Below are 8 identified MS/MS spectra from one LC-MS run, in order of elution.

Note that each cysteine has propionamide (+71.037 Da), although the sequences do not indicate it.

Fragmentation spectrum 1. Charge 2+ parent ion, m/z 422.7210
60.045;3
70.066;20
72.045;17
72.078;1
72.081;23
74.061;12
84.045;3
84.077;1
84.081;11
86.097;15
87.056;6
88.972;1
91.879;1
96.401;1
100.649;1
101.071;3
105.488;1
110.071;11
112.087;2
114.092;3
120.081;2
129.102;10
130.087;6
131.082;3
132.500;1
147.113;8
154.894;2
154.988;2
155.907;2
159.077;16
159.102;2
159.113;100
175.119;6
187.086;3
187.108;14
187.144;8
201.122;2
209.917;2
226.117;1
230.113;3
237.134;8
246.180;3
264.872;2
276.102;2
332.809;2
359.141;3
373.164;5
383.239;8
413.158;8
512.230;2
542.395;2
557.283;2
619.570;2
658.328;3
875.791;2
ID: SVTCHVK
Est. probability: 98%
Not ruled out: none found
Assigned peaks: 147.113 y1; 246.180 y2; 383.239 y3; 557.283 y4; 658.328 y5; 187.108 b2; 129.102 y1-H2O; 130.087 y1-NH3; 60.045 a1; 159.113 a2; 201.122 internal-VT; 237.134 internal-HV; 276.102 internal-TC; 413.158 internal-TCH; 512.230 internal-VTCH; 72.081 imm V; 74.061 imm T; 84.081 imm K-NH3; 110.071 imm H

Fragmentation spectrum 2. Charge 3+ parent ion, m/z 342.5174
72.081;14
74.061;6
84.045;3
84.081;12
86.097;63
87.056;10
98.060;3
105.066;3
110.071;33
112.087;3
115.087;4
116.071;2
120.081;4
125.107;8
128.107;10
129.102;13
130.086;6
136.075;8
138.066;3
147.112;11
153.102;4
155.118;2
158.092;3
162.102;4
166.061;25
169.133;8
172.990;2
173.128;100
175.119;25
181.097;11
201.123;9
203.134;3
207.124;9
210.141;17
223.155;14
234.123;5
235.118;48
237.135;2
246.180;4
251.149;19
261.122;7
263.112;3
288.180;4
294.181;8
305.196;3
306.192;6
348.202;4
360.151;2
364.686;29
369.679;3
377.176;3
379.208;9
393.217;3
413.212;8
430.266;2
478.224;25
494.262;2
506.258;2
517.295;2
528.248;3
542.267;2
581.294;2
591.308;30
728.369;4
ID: SIPHITSDR
Est. probability: 99%
Not ruled out: none found
Assigned peaks: 175.119 y1; 377.176 y3; 478.224 y4; 591.308 y5; 728.369 y6; 364.686 y6++; 413.212 y7++; 201.123 b2; 158.092 y1-NH3; 360.151 y3-NH3; 173.128 a2; 207.124 internal-PH-CO; 235.118 internal-PH; 74.061 imm T; 86.097 imm L/I; 110.071 imm H; 112.087 imm R-NH3
Likely interfering peptide: IHPVSTM[+15.9949]VK [z=3] - 147.112 y1; 246.180 y2; 251.149 b2; 348.202 b3; 393.217 y3; 494.262 y4; 581.294 y5

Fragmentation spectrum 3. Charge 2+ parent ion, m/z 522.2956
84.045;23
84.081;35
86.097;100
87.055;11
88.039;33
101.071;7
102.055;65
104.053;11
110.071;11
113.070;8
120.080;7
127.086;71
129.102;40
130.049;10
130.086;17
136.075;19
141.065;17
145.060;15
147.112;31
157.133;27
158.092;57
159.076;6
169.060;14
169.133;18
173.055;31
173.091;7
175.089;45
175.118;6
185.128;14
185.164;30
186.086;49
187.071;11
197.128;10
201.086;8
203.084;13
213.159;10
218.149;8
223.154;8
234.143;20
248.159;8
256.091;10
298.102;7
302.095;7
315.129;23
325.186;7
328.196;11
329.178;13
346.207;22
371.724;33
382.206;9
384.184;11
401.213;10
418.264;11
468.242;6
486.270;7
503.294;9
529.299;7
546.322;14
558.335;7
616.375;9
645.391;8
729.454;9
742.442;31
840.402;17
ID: GQGDLLKNAK
Est. probability: 90%
Not ruled out: none found
Assigned peaks: 147.112 y1; 218.149 y2; 186.086 b2; 129.102 y1-H2O; 130.086 y1-NH3; 169.060 b2-NH3; 158.092 a2; 84.045 imm Q-NH3; 84.081 imm K-NH3; 86.097 imm L/I; 87.055 imm N; 88.039 imm D; 101.071 imm Q
Likely interfering peptide: DGEPVQGLTK [z=2] - 173.055 b2; 248.159 y2; 418.264 y4; 546.322 y5; 645.391 y6; 742.442 y7

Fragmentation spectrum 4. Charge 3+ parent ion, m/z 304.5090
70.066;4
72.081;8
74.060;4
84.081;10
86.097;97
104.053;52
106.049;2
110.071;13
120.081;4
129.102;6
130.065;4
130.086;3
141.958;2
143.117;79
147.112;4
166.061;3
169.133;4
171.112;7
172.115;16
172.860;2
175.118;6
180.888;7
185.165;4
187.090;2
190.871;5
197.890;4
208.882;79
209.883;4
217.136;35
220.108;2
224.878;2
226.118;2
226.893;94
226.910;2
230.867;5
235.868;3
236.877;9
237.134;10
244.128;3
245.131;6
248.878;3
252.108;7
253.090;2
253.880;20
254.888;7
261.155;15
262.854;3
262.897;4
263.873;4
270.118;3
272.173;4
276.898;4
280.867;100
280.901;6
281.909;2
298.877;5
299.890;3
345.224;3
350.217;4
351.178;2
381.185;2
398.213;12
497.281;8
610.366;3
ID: GLMLVHNK
Est. probability: 99%
Not ruled out: none found
Assigned peaks: 147.112 y1; 74.060 y1++; 261.155 y2; 398.213 y3; 497.281 y4; 610.366 y5; 171.112 b2; 129.102 y1-H2O; 130.086 y1-NH3; 244.128 y2-NH3; 381.185 y3-NH3; 143.117 a2; 350.217 internal-LVH; 351.178 internal-VHN; 72.081 imm V; 84.081 imm K-NH3; 86.097 imm L/I; 104.053 imm M; 110.071 imm H

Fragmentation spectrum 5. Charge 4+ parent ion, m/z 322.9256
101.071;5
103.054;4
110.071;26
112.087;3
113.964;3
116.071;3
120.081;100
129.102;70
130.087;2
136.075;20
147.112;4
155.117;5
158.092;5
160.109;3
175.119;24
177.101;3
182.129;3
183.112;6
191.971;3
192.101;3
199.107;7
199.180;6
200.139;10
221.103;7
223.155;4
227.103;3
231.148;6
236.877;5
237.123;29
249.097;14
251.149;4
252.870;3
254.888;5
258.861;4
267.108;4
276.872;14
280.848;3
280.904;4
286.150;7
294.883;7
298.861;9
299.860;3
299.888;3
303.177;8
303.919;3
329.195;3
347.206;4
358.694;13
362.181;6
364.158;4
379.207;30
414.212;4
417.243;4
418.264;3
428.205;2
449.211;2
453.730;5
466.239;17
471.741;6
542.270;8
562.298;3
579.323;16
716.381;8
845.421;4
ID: KAFPEHLYQR
Est. probability: 99%
Not ruled out: none found
Assigned peaks: 175.119 y1; 303.177 y2; 466.239 y3; 579.323 y4; 716.381 y5; 358.694 y5++; 845.421 y6; 471.741 y7++; 200.139 b2; 347.206 b3; 158.092 y1-NH3; 286.150 y2-NH3; 449.211 y3-NH3; 562.298 y4-NH3; 414.212 y6-H2O++; 182.129 b2-H2O; 183.112 b2-NH3; 329.195 b3-H2O; 199.107 internal-PE-CO; 223.155 internal-HL-CO; 227.103 internal-PE; 249.097 internal-EH-H2O; 251.149 internal-HL; 267.108 internal-EH; 364.158 internal-PEH; 542.270 internal-HLYQ; 101.071 imm Q; 110.071 imm H; 112.087 imm R-NH3; 120.081 imm F; 136.075 imm Y

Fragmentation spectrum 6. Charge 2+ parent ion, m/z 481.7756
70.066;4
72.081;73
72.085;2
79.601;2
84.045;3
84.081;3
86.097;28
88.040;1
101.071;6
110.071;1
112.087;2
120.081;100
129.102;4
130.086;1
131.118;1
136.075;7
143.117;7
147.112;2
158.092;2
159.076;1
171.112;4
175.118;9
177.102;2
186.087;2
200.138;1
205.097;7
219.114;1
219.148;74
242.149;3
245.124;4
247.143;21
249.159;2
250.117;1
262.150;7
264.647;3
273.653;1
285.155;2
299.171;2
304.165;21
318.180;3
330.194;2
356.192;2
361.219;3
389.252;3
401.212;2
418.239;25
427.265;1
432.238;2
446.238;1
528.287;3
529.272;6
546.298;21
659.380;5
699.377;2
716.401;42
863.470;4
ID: VFGLQGVSR
Est. probability: 99%
Not ruled out: none found
Assigned peaks: 175.118 y1; 262.150 y2; 361.219 y3; 418.239 y4; 546.298 y5; 273.653 y5++; 659.380 y6; 330.194 y6++; 716.401 y7; 863.470 y8; 432.238 y8++; 247.143 b2; 304.165 b3; 158.092 y1-NH3; 245.124 y2-NH3; 401.212 y4-NH3; 529.272 y5-NH3; 264.647 y5-H2O++; 699.377 y7-NH3; 219.148 a2; 143.117 internal-GL-CO; 171.112 internal-GL; 177.102 internal-FG-CO; 186.087 internal-QG; 205.097 internal-FG; 242.149 internal-LQ; 285.155 internal-QGV; 299.171 internal-GLQ; 318.180 internal-FGL; 356.192 internal-GLQG; 446.238 internal-FGLQ; 72.081 imm V; 84.045 imm Q-NH3; 86.097 imm L/I; 101.071 imm Q; 112.087 imm R-NH3; 120.081 imm F

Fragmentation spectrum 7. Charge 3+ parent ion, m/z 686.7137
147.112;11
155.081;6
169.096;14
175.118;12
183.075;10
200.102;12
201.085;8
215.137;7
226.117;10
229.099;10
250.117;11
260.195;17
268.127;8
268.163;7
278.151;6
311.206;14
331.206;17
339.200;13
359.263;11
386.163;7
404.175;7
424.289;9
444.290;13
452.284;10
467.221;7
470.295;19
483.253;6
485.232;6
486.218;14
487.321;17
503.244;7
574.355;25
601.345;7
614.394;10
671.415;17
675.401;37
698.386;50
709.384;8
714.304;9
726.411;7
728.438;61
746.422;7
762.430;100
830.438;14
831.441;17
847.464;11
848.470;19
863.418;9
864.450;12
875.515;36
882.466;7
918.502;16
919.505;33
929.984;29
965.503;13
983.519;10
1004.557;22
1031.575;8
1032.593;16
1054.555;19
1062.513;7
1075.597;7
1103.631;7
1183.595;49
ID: KVLEPMPSTAEISTSGAVLK
Est. probability: 99%
Not ruled out: none found
Assigned peaks: 147.112 y1; 260.195 y2; 359.263 y3; 487.321 y5; 574.355 y6; 675.401 y7; 762.430 y8; 875.515 y9; 1004.557 y10; 1075.597 y11; 965.503 y19++; 470.295 b4; 698.386 b6; 882.466 b8; 983.519 b9; 1054.555 b10; 1183.595 b11; 452.284 b4-H2O; 483.253 b9-H2O++; 183.075 internal-AE-H2O; 201.085 internal-AE; 229.099 internal-PM; 486.218 internal-PSTAE
Likely interfering peptide: LGPALATGNVVVMK [z=2] - 268.163 b3; 278.151 y2; 339.200 b4; 746.422 y7; 847.464 y8; 918.502 y9

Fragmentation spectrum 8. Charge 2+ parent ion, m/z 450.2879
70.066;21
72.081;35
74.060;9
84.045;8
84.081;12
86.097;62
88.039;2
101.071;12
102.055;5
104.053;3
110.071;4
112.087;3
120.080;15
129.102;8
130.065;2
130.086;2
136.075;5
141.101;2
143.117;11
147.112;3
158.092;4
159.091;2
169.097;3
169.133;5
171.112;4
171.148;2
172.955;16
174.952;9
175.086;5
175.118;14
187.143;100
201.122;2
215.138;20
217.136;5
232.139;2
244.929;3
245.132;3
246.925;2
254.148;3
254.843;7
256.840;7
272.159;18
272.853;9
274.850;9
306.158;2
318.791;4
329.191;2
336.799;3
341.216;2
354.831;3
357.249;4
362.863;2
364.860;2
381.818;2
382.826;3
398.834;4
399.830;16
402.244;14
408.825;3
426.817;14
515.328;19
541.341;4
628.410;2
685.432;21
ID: TLGILGLGR
Est. probability: 85%
Not ruled out: TLGIIGLGR, 15%
Assigned peaks (best match): 175.118 y1; 232.139 y2; 402.244 y4; 515.328 y5; 628.410 y6; 685.432 y7; 215.138 b2; 272.159 b3; 158.092 y1-NH3; 254.148 b3-H2O; 74.060 a1; 187.143 a2; 143.117 internal-LG-CO; 171.112 internal-LG; 341.216 internal-GILG; 86.097 imm L/I; 112.087 imm R-NH3

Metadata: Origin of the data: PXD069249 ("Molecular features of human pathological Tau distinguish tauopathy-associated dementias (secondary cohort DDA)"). The sample under study is from Homo sapiens. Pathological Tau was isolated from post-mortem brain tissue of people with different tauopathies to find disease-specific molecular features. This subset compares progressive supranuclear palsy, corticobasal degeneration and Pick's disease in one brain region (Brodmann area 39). The sample: material: brain tissue, Brodmann area 39; extract: sarkosyl-insoluble fraction; clinical group: progressive supranuclear palsy. The proteins were cleaved with trypsin. Mass spectrometer Q Exactive HF, fragmentation HCD.